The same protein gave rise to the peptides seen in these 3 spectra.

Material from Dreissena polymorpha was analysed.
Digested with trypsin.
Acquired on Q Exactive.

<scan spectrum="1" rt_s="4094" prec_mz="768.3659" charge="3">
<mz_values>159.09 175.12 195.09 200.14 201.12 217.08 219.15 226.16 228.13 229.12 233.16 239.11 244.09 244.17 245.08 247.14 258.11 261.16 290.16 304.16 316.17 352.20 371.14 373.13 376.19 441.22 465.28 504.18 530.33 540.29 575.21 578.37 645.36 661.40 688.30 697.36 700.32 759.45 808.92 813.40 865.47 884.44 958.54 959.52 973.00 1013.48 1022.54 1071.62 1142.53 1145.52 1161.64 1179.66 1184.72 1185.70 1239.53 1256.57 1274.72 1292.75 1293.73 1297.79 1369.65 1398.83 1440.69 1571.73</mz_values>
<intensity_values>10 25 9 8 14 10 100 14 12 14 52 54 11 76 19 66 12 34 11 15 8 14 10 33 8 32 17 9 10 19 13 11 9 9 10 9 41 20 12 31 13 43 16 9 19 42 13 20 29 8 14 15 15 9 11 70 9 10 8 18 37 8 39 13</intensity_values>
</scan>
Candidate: VFIDEQMALNEEALC(cam)VHER (confidence 0.99)
Identified fragments: [(175.12, "y1"), (200.14, "internal LN-CO"), (201.12, "internal ID-CO"), (217.08, "internal DE-CO"), (219.15, "a2"), (228.13, "internal LN"), (229.12, "internal ID"), (233.16, "internal FI-CO"), (244.09, "internal NE"), (245.08, "internal DE"), (247.14, "b2"), (258.11, "internal EQ"), (261.16, "internal FI"), (304.16, "y2"), (373.13, "internal DEQ"), (376.19, "internal FID"), (441.22, "y3"), (504.18, "internal DEQM"), (540.29, "y4"), (700.32, "y5"), (813.40, "y6"), (884.44, "y7"), (1013.48, "y8"), (1142.53, "y9"), (1256.57, "y10"), (1369.65, "y11"), (1440.69, "y12"), (1571.73, "y13")]

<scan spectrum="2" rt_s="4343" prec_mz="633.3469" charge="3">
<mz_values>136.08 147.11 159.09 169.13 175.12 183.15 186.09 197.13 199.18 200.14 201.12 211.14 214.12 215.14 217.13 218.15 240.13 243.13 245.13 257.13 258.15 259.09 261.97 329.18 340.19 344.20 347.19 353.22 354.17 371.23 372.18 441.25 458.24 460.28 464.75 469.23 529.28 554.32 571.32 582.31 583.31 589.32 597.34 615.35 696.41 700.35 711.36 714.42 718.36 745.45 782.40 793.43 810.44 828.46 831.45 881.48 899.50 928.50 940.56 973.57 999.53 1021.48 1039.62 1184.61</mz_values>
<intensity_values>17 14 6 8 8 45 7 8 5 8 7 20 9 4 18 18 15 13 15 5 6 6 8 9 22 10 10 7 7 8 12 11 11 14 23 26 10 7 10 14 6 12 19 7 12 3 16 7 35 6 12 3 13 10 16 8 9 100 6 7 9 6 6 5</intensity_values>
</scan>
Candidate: EKLPFVNAAPIEELEAK (confidence 0.99)
Identified fragments: [(147.11, "y1"), (183.15, "internal LP-CO"), (186.09, "internal NA"), (200.14, "y2-H2O"), (201.12, "y2-NH3"), (211.14, "internal LP"), (214.12, "internal VN"), (215.14, "internal IE-CO"), (217.13, "internal PF-CO"), (218.15, "y2"), (240.13, "b2-H2O"), (243.13, "internal IE"), (245.13, "internal PF"), (257.13, "internal NAA"), (258.15, "b2"), (259.09, "internal EE"), (329.18, "y3-H2O"), (340.19, "internal PIE"), (344.20, "internal PFV"), (347.19, "y3"), (353.22, "b3-H2O"), (354.17, "internal IEE-H2O"), (371.23, "b3"), (372.18, "internal IEE"), (441.25, "b8-H2O++"), (458.24, "internal PFVN"), (460.28, "y4"), (464.75, "y8++"), (469.23, "internal PIEE"), (529.28, "internal PFVNA"), (582.31, "internal PIEEL"), (589.32, "y5"), (597.34, "b5-H2O"), (615.35, "b5"), (696.41, "b6-H2O"), (700.35, "y6-H2O"), (711.36, "internal PIEELE"), (714.42, "b6"), (718.36, "y6"), (810.44, "b7-H2O"), (828.46, "b7"), (831.45, "y7"), (881.48, "b8-H2O"), (899.50, "b8"), (928.50, "y8"), (999.53, "y9"), (1184.61, "y11")]

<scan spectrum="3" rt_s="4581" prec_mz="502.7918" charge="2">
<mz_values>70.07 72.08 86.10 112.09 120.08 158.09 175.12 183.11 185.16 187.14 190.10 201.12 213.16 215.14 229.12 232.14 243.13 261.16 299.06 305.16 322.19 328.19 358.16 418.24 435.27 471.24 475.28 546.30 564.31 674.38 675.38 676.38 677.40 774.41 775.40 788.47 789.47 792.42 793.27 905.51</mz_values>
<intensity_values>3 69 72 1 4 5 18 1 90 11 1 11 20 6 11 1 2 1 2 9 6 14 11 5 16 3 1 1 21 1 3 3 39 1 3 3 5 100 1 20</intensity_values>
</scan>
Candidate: VLDIELFR (confidence 0.99)
Identified fragments: [(72.08, "imm V"), (86.10, "imm L/I"), (112.09, "imm R-NH3"), (120.08, "imm F"), (158.09, "y1-NH3"), (175.12, "y1"), (185.16, "a2"), (201.12, "internal LD-CO"), (213.16, "b2"), (229.12, "internal LD"), (261.16, "internal LF"), (305.16, "y2-NH3"), (322.19, "y2"), (328.19, "b3"), (358.16, "internal DIE"), (418.24, "y3-NH3"), (435.27, "y3"), (471.24, "internal LDIE"), (546.30, "y4-H2O"), (564.31, "y4"), (677.40, "y5"), (774.41, "y6-H2O"), (775.40, "y6-NH3"), (792.42, "y6"), (905.51, "y7")]

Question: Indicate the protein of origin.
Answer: serine--tRNA ligase (DPMN_004336, A0A9D4MSH3).

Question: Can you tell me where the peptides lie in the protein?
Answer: VLDIELFR (2-9), VFIDEQMALNEEALCVHER (109-127), EKLPFVNAAPIEELEAK (465-481).

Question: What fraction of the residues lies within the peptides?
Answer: They cover 9% of the protein, 44 of its 515 residues.